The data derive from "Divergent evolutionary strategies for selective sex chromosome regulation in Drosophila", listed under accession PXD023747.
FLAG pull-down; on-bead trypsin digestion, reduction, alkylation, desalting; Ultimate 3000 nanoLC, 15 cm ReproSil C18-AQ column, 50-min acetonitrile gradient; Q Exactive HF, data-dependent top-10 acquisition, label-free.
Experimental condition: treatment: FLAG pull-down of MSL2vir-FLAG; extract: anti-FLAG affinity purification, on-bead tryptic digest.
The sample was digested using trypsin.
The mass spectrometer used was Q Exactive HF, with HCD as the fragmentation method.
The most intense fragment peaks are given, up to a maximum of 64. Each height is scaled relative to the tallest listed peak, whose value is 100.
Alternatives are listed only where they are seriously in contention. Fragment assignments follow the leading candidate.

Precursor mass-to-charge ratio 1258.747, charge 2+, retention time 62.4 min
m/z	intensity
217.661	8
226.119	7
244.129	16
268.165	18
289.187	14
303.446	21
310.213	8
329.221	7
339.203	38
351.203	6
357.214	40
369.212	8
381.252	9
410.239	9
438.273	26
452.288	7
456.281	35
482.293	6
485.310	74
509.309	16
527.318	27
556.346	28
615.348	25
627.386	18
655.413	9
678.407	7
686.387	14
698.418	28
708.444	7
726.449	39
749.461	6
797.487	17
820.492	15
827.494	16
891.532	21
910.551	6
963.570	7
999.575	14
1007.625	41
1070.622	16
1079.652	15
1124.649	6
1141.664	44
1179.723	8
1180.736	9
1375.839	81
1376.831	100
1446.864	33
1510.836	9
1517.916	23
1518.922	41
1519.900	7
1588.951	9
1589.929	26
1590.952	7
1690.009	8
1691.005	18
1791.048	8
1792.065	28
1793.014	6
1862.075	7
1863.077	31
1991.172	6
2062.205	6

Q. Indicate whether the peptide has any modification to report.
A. No.

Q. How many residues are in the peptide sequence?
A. Residues: 28.

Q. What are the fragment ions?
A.
226.12 b(3)-18
244.13 b(3)
268.17 int APV
289.19 y(3)
310.21 int PLV
329.22 a(4)
339.20 b(4)-18
357.21 b(4)
369.21 int APVT
381.25 int APLV
438.27 b(5)-18
452.29 int PLVAA
456.28 b(5)
485.31 y(5)
509.31 b(6)-18
527.32 b(6)
556.35 y(6)
627.39 y(7)
655.41 b(7)
698.42 y(8)
708.44 b(8)-18
726.45 b(8)
797.49 y(9)
827.49 b(9)
910.55 b(10)-18
999.58 b(11)
1007.63 y(11)
1070.62 b(12)
1124.65 b(13)-17
1141.66 b(13)
1179.72 y(13)
1180.74 y(13) iso1
1375.84 y(15)
1376.83 y(15) iso1
1446.86 y(16)
1517.92 y(17)
1518.92 y(17) iso1
1588.95 y(18)
1690.01 y(19)
1791.05 y(20)
1862.08 y(21)

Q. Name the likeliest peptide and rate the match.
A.
1. AATLVAKATTAAAPVTAPLVAAAPVAAK (99%)